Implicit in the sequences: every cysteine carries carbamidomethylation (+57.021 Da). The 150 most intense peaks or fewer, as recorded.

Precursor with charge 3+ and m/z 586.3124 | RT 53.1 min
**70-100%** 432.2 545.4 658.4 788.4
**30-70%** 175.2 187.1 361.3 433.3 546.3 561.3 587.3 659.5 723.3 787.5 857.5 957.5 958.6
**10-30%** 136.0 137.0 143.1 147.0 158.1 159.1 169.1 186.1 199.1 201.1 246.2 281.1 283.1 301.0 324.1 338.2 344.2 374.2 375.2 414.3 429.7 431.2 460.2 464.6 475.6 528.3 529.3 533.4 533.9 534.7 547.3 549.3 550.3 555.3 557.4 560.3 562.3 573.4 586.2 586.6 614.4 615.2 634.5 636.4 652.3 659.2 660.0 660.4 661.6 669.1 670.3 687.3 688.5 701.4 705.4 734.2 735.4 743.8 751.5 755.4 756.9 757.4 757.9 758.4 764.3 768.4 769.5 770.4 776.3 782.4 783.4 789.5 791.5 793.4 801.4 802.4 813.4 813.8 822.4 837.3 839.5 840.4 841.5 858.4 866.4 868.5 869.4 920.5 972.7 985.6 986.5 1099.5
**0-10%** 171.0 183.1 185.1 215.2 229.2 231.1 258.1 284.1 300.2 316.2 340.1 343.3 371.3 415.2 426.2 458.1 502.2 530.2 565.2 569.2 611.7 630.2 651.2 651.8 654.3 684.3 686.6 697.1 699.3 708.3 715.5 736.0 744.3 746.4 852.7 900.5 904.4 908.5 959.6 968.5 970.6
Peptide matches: {"NADLDTGLGLEILAWR": "high, 99%"}
Modifications: none
Formula: C78H125N21O25
Mass error: -0.1 ppm
Bonds covered: 12 of 15
Source protein: Enoyl-CoA hydratase/isomerase (Nmar_1308, A9A2G5)
Position in protein: 217-232
Neutral mass: 1755.915 Da
Peak identities: immonium W (159.1), b2-NH3 (169.1), y1 (175.2), b2 (186.1), b3-H2O (283.1), y2 (361.3), b4 or y3-H2O (414.3), y3 (432.2), y3 isotope (433.3), b5 (529.3), y4 (545.4), y4 isotope (546.3), b6 (630.2), y5 (658.4), b7 (687.3), b7 isotope (688.5), y6 (787.5), b9 (857.5), y7 (900.5), y8 (957.5), y8 isotope (958.6), b10 (970.6), b11 (1099.5)

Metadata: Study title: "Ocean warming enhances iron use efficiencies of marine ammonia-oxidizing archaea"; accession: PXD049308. organism=Nitrosopumilus maritimus SCM1. Sample conditions: strain: SCM1; material: whole cells; medium: trace metal clean medium with 1 mM ammonia. The digest was prepared with trypsin. Note that the instrument was Orbitrap Fusion. Low-resolution MS/MS; allow 0.5 m/z on fragment masses.